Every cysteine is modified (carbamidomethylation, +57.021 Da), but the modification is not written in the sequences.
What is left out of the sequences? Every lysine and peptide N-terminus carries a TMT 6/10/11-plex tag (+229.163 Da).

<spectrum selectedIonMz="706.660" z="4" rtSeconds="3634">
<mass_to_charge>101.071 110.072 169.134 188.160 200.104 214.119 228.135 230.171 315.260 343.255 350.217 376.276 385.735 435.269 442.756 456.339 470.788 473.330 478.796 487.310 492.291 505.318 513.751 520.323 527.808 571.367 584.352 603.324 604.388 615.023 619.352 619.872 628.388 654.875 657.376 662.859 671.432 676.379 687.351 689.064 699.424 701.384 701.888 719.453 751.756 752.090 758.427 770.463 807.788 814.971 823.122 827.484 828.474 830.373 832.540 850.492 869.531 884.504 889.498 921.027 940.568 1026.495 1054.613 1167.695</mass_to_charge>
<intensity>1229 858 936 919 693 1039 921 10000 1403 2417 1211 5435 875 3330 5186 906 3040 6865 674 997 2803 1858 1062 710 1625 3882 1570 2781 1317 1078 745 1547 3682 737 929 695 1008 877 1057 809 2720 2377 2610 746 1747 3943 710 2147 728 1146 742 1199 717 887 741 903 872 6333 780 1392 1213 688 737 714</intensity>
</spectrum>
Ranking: unknown
Precursor neutral mass: 2822.611 Da

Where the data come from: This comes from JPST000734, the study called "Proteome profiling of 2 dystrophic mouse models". Organism of origin: Mus musculus. The sample: strain: C57BL/6 background; material: tibialis anterior muscle; health: mixed: healthy and Duchenne muscular dystrophy models; time: 80 weeks of age; multiplexed genotypes: wild type, mdx, mdx52 (3 mice each); fraction: IEF fraction 41. Proteins were proteolysed with trypsin. Which instrument and fragmentation? Q Exactive and HCD.